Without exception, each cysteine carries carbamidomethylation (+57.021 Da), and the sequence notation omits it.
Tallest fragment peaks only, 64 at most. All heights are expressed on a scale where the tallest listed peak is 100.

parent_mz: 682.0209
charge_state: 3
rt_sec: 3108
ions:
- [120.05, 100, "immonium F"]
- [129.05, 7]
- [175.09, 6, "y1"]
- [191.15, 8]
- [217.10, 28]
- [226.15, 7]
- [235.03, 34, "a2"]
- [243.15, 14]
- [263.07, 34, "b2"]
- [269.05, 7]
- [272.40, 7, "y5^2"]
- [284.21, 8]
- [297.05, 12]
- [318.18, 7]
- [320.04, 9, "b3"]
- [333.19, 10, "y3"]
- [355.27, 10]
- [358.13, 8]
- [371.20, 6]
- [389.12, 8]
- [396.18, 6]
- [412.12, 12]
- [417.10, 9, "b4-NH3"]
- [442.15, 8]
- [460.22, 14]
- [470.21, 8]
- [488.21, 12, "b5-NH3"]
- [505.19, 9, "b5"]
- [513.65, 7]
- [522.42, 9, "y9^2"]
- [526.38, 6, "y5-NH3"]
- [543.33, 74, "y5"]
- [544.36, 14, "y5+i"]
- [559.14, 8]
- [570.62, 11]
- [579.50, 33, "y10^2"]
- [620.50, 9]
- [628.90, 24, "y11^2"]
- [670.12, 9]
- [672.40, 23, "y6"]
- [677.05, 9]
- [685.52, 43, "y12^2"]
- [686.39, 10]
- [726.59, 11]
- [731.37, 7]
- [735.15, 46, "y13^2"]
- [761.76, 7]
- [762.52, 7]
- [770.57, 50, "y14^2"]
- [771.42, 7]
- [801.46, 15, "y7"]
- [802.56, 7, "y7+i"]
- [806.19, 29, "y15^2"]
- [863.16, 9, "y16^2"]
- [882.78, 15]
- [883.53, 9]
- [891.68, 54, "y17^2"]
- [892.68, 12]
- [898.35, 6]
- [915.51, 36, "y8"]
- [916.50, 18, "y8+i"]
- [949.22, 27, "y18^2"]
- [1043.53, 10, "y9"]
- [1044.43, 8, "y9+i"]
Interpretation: FDGNAAVLVNKNEEPIGTR, near certain, 99%
Modifications: none; Formula: C88H142N26O30; Calculated monoisotopic mass: 2043.0385 Da; Error: +1.2 ppm; Share of listed intensity explained: 70%; Bonds covered: 16 of 18; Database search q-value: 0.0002; Neutral mass: 2043.041 Da

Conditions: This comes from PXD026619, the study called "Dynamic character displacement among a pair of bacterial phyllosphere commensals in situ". Organisms in this study: Rhizobium sp. Leaf68 and Sphingomonas sp. Leaf257. Proteins were digested with trypsin. Recorded with HCD fragmentation (instrument: Orbitrap Fusion). MS2 resolution: low (0.5 m/z tolerance).